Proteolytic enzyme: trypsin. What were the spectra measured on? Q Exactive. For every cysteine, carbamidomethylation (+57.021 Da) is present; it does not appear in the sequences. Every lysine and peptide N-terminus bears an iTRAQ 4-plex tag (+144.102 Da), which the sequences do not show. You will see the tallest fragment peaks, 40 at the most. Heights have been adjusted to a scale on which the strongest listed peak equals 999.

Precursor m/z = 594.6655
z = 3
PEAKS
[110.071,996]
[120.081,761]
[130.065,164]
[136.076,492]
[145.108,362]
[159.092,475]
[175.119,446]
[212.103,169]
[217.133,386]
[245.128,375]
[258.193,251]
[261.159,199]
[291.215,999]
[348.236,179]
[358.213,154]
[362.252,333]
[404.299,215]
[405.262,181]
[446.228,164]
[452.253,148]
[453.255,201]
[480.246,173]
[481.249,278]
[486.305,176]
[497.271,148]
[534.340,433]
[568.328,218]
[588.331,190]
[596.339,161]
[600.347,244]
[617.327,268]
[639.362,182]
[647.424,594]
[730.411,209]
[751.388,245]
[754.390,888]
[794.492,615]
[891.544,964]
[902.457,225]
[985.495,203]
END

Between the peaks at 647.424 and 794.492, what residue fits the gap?
The spacing comes out at 147.068. That corresponds to phenylalanine (F), residue mass 147.068.

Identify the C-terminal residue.
Arginine [R].

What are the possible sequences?
  LFYADHPFIFLVR (prob. 0.99)

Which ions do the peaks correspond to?
y1 (175.12), y4 (534.34), y5 (647.42), y6 (794.49), y7 (891.54), b1 (258.19), b2 (405.26), b3 (568.33), b4 (639.36), b5 (754.39), b6++ (446.23), internal PF-CO (217.13), internal PF (245.13), internal FI (261.16), internal PFI (358.21), imm(H) (110.07), imm(F) (120.08), imm(Y) (136.08), tag ion (145.11)

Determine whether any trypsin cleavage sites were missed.
Zero.

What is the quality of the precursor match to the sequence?
Taking 594.6668 as the calculated m/z, the error equals -2.2 ppm.

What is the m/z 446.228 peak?
mz=446.228; ion=b6++; description=the first 6 residues (LFYADH), charge 2+

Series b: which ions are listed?
b1, b2, b3, b4, b5 and b6.